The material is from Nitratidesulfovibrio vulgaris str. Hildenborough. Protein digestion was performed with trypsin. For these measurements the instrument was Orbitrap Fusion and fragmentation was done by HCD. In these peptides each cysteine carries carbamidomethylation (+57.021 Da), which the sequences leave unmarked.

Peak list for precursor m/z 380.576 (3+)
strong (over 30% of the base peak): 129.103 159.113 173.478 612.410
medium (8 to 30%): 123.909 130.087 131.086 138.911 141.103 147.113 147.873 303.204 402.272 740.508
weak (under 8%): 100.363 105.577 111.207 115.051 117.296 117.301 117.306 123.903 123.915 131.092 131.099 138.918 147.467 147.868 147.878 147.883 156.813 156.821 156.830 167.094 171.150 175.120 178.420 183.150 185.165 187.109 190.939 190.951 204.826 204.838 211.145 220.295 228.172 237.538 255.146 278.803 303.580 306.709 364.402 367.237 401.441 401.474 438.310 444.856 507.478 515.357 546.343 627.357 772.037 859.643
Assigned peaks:
| m/z | ion |
|---|---|
| 147.113 | y1 +K |
| 303.204 | y3 +GV |
| 402.272 | y4 +V |
| 515.357 | y5 +L |
| 612.410 | y6 +P |
| 306.709 | y6^2 |
| 740.508 | y7 +K |
| 115.051 | b2 +GG |
| 129.103 | y1-H2O |
| 130.087 | y1-NH3 |
| 228.172 | y2-H2O |
| 367.237 | int PLVG |
| 438.310 | int VKPL |
Interpretation: GGSVVKPLVGVK (99%)
Modifications: none; Theoretical neutral mass: 1138.7074 Da; Backbone bonds with an ion: 7 of 11; Taxon: Nitratidesulfovibrio vulgaris; Residues the ladder does not order: S3-V5, G10-V11